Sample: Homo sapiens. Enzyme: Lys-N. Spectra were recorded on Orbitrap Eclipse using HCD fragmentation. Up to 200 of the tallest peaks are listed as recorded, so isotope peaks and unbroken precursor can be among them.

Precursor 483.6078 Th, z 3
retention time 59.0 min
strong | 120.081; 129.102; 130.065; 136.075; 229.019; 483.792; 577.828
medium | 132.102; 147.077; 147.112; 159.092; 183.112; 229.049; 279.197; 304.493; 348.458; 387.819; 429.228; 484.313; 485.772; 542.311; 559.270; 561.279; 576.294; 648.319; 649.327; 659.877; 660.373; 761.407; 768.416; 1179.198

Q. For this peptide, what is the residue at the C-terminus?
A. Leucine or isoleucine, symbol L/I.

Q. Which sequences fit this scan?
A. KKEERADLIAYL, high

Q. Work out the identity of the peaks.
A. y_1 +L 132.102 | b_2 2+ +KK 129.102 | b_7 2+ 429.228 | b_8 2+ +L 485.772 | b_9 2+ +I 542.311 | b_10 2+ +A 577.828 | imm(Y) 136.075

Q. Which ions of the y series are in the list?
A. y1.

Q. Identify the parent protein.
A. Cytochrome c (CYCS, P99999), residues 88 to 99.